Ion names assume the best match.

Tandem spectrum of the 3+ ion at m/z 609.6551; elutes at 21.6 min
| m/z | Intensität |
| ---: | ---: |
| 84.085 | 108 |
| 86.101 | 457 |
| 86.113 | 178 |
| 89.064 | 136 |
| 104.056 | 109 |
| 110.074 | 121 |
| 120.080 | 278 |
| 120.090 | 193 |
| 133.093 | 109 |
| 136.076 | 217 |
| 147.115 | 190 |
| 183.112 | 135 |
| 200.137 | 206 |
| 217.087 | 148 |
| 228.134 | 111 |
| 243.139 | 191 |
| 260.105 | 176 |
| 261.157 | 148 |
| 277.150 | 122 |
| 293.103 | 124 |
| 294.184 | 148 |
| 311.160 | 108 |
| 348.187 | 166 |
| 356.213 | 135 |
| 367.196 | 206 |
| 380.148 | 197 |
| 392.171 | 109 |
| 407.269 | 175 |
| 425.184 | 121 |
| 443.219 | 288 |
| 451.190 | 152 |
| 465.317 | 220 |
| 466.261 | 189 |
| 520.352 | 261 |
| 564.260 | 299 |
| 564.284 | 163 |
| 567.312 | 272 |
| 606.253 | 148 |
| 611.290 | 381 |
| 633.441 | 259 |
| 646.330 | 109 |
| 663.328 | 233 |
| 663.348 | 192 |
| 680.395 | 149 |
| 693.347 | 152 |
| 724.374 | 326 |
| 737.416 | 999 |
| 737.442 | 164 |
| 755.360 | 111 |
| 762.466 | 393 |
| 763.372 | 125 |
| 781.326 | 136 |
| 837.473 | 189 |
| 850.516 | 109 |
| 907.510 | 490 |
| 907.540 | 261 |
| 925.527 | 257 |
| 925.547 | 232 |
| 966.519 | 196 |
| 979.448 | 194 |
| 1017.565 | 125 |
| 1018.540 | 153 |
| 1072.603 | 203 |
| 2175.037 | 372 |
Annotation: 120.080 (immonium F) | 136.076 (immonium Y) | 147.115 (y1) | 200.137 (a2) | 228.134 (b2) | 277.150 (y2-17) | 294.184 (y2) | 407.269 (y3) | 425.184 (internal NFY) | 443.219 (b4) | 520.352 (y4) | 633.441 (y5) | 755.360 (b7) | 762.466 (y6) | 907.540 (y7-18) | 925.547 (y7) | 1072.603 (y8)
Candidates:
- NLNTPTNFYELILFK, 99%
Elemental formula: C87H131N19O24
Monoisotopic mass: 1825.9614 Da
Intensity explained: 27%
Cleavages seen: 10 of 14
Residues whose order the peaks leave open: N1-L2, N3-T4, P5-N7

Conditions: The proteins were cleaved with trypsin.